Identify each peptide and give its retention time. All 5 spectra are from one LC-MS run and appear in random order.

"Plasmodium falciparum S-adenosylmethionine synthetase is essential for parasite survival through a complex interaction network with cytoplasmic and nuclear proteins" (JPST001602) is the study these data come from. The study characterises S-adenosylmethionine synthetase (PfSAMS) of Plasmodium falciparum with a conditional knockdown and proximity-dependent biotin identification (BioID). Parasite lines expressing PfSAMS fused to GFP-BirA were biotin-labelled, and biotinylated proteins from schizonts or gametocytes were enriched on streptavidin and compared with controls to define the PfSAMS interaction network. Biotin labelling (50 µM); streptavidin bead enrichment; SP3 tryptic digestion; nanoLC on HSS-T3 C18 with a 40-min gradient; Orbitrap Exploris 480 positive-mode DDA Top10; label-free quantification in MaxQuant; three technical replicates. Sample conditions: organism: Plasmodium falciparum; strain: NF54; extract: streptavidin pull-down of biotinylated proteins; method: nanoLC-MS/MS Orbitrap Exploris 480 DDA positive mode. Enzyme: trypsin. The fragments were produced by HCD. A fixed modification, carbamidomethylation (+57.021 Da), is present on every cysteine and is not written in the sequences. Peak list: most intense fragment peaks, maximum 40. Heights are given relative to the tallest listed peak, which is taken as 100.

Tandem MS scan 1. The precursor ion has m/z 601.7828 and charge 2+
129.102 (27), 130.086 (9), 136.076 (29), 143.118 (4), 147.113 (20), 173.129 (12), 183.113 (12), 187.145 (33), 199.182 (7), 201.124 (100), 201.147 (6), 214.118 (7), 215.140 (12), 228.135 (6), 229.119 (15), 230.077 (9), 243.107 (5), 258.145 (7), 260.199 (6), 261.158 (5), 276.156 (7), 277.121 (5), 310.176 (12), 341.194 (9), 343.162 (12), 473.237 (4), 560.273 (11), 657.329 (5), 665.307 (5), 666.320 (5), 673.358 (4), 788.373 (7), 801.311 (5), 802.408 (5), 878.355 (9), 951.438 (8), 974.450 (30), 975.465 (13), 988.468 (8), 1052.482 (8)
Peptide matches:
  DIGDEISYYK, probability 0.99
Identified fragments: 129.102 is y1-H2O, 130.086 is y1-NH3, 136.076 is Y immonium, 147.113 is y1, 201.124 is a2, 229.119 is b2, 258.145 is a3, 310.176 is y2, 473.237 is y3, 560.273 is y4, 673.358 is y5, 802.408 is y6, 974.450 is y8
RT (min): 26.4

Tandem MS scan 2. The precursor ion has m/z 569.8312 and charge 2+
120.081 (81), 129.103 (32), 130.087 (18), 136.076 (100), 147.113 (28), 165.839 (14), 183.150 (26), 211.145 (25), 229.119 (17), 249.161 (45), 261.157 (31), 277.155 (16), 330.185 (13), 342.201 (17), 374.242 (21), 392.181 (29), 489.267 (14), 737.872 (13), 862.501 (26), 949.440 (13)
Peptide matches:
  LYDILFINK, probability 0.98
Identified fragments: 120.081 is F immonium, 129.103 is y1-H2O, 130.087 is y1-NH3, 136.076 is Y immonium, 147.113 is y1, 229.119 is int. DI, 249.161 is a2, 261.157 is y2, 277.155 is b2, 342.201 is int. DIL, 374.242 is y3, 392.181 is b3, 862.501 is y7
RT (min): 37.2

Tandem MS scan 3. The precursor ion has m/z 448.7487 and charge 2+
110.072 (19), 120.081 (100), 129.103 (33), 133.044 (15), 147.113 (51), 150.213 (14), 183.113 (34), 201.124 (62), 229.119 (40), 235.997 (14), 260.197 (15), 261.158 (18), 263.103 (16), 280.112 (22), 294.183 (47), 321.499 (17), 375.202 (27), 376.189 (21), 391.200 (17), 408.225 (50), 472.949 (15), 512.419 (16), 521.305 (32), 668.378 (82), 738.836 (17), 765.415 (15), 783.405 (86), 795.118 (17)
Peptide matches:
  LDFLNFK, probability 0.99
Identified fragments: 120.081 is F immonium, 129.103 is y1-H2O, 147.113 is y1, 201.124 is a2, 229.119 is b2, 261.158 is y4^2, 263.103 is int. DF, 294.183 is y2, 375.202 is int. FLN, 376.189 is b3, 391.200 is y3-NH3, 408.225 is y3, 521.305 is y4, 668.378 is y5, 783.405 is y6
RT (min): 35.3

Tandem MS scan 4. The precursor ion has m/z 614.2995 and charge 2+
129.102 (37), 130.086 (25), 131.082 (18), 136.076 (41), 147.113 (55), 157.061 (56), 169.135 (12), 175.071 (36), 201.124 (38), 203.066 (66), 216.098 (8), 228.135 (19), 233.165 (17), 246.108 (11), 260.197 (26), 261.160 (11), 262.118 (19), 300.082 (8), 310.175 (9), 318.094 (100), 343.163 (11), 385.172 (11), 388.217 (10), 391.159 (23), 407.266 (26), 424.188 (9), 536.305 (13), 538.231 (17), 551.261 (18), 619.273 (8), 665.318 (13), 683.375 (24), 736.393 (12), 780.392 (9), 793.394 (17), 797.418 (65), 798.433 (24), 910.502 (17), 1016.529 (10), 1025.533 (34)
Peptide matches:
  SDDINFEFIK, probability 0.99
Identified fragments: 129.102 is y1-H2O, 130.086 is y1-NH3, 147.113 is y1, 175.071 is a2, 203.066 is b2, 228.135 is int. IN, 233.165 is int. FI-CO, 260.197 is y2, 261.160 is int. FI, 262.118 is int. NF, 300.082 is b3-H2O, 318.094 is b3, 343.163 is int. DIN, 391.159 is int. NFE, 407.266 is y3, 424.188 is int. FEF, 536.305 is y4, 538.231 is int. NFEF, 683.375 is y5, 780.392 is y6-NH3, 797.418 is y6, 910.502 is y7, 1025.533 is y8
RT (min): 33.4

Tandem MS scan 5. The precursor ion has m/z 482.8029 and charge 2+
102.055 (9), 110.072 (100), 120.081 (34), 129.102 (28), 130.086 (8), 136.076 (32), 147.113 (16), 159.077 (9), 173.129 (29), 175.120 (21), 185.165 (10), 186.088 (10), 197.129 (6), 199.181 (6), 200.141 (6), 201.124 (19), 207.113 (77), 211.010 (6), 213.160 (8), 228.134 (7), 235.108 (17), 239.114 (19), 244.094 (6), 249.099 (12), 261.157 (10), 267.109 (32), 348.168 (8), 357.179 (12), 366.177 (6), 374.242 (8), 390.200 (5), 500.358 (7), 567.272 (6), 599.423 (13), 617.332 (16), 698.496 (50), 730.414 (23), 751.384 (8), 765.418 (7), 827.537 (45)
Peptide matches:
  HEVVLVLR, probability 0.99
Identified fragments: 102.055 is E immonium, 110.072 is H immonium, 175.120 is y1, 185.165 is int. VL-CO, 213.160 is int. VL, 239.114 is a2, 249.099 is b2-H2O, 267.109 is b2, 348.168 is b3-H2O, 366.177 is b3, 500.358 is y4, 599.423 is y5, 698.496 is y6, 827.537 is y7
RT (min): 25.6